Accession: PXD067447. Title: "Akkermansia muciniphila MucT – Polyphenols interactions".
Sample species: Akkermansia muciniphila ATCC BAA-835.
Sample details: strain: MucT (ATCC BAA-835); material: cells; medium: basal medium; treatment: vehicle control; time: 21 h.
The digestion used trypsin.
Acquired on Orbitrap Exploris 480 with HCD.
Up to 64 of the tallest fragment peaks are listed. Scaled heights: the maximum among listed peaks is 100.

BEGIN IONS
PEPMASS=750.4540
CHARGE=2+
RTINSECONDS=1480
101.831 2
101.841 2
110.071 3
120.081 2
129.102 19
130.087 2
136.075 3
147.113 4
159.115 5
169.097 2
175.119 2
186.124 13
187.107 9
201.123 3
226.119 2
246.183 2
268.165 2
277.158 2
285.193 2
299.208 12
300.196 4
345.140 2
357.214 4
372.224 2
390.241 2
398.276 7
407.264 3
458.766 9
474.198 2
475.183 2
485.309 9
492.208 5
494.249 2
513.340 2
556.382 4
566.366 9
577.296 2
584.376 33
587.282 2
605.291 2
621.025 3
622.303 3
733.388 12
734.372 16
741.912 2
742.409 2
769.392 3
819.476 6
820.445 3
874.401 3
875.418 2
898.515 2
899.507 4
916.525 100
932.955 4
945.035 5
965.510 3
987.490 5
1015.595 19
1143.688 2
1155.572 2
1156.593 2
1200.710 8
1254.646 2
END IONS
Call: SVIGKVPPGTIIYR (firm)
Elemental formula: C70H118N18O18 | Monoisotopic mass: 1498.8871 Da | Cleavages seen: 7 of 13 | Taxon: Akkermansia muciniphila | Residues whose order the peaks leave open: S1-V2, P8-Y13
Matched peaks: immonium Y (136.075); a2+ (159.115); b2-H2O+ (169.097); y1+ (175.119); GK internal (186.124); b2+ (187.107); GKV internal (285.193); IGK internal (299.208); b4+ (357.214); IIY internal (390.241); VIGK internal (398.276); y8++ (458.766); b5+ (485.309); a6+ (556.382); b6-H2O+ (566.366); b6+ (584.376); y7+ (819.476); y8-H2O+ (898.515); y8-NH3+ (899.507); y8+ (916.525); y9+ (1015.595); y10+ (1143.688); y11+ (1200.710)